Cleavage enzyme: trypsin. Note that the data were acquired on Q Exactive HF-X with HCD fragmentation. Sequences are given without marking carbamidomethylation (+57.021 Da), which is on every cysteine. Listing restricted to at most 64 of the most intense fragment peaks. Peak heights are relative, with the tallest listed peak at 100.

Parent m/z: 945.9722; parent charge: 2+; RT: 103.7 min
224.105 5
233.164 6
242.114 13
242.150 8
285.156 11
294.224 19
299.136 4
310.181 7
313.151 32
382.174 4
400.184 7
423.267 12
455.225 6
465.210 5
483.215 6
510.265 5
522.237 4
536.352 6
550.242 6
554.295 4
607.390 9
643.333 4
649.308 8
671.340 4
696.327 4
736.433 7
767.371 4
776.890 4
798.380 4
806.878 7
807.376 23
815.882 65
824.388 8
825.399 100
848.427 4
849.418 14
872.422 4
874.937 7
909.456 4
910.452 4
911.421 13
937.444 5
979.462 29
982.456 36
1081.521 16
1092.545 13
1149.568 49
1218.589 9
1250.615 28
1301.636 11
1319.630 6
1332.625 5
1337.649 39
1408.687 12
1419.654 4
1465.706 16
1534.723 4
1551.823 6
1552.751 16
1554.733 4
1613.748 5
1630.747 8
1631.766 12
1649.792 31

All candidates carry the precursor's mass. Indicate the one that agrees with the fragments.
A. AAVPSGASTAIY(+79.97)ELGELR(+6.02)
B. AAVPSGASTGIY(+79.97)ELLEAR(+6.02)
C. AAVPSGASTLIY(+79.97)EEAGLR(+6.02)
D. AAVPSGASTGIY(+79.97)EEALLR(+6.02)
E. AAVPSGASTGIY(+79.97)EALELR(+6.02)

E, i.e. AAVPSGASTGIY(+79.97)EALELR(+6.02).

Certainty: 0.99
Fragment annotation:
825.399 → y15²⁺
1149.568 → y9
1337.649 → y11
313.151 → int. PSGA
1649.792 → y15
979.462 → y7
1250.615 → y10
294.224 → y2
1465.706 → y13
1552.751 → y14
242.114 → int. PSG
1092.545 → y8
423.267 → y3
1408.687 → y12
607.390 → y5
242.150 → b3
400.184 → int. PSGAS
874.937 → y16²⁺
736.433 → y6
536.352 → y4
1319.630 → y11-H2O
224.105 → int. PSG-H2O
1534.723 → y14-H2O
910.452 → y17²⁺
554.295 → b7
696.327 → y12-NH3²⁺